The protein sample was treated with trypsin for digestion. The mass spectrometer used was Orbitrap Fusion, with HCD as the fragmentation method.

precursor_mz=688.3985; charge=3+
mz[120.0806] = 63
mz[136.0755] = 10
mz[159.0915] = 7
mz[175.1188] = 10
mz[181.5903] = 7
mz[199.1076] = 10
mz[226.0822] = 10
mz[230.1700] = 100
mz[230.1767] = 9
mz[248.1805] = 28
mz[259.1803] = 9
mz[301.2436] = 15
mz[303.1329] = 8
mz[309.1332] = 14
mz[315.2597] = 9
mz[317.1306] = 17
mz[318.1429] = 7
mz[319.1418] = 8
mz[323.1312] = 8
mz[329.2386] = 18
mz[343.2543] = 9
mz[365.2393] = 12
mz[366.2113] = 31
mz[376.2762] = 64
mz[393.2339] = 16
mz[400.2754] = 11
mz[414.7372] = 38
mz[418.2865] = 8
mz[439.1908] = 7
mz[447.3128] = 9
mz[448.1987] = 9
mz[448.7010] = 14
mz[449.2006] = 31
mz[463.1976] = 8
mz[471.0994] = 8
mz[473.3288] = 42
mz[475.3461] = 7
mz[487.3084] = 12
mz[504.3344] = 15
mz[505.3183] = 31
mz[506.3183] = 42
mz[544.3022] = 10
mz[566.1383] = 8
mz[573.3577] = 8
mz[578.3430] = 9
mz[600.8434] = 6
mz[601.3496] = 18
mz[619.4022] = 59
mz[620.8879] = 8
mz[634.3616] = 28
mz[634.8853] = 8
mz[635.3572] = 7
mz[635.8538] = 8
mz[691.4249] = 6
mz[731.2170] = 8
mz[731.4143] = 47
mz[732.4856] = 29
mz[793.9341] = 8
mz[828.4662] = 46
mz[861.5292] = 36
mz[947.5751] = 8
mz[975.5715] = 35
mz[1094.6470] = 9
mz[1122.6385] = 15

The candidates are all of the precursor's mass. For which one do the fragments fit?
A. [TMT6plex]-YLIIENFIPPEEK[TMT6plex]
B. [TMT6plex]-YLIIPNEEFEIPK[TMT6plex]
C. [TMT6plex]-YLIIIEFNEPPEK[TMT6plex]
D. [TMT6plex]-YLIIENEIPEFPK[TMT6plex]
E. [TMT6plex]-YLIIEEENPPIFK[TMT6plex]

A: [TMT6plex]-YLIIENFIPPEEK[TMT6plex].

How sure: firm, 99%
Peak labels:
120.0806	imm(F)
136.0755	imm(Y)
230.1700	tag ion
365.2393	a1
366.2113	y4^2
376.2762	y1
393.2339	b1
414.7372	y5^2
487.3084	y2-18
505.3183	y2
506.3183	b2
619.4022	b3
634.3616	y3
731.4143	y4
732.4856	b4
828.4662	y5
861.5292	b5
947.5751	a6
975.5715	b6
1094.6470	a7
1122.6385	b7